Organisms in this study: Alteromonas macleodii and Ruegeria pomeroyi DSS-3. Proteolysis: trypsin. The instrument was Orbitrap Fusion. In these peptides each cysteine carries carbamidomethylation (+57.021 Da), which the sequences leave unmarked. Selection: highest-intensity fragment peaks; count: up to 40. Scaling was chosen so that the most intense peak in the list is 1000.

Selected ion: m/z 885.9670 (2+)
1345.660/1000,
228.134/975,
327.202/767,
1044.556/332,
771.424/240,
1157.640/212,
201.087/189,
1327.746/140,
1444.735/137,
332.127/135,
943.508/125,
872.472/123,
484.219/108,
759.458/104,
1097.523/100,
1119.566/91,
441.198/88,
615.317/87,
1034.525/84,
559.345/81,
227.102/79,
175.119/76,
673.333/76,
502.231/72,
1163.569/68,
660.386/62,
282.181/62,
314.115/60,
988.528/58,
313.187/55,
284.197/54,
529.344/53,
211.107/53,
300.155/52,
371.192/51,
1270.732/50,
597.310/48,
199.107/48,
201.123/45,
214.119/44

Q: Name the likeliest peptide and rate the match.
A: INVVPEMNDVMGLAIR
How sure: 99%

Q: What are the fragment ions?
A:
- y1, 175.119
- y5, 529.344
- y6, 660.386
- y7, 759.458
- y9, 988.528
- y10, 1119.566
- y12, 1345.660
- y12^2, 673.333
- y13, 1444.735
- b2, 228.134
- b3, 327.202
- b2-17, 211.107
- internal PE-28, 199.107
- internal NV, 214.119
- internal PE, 227.102
- internal NVV, 313.187
Likely also present: EAMLGLITATPDLDALK (2+, m/z 886.48): b2 201.087, b3 332.127, b5 502.231, y5 559.345, b6 615.317, y7 771.424, y8 872.472, y9 943.508, y10 1044.556, y11 1157.640, y12 1270.732, y13 1327.746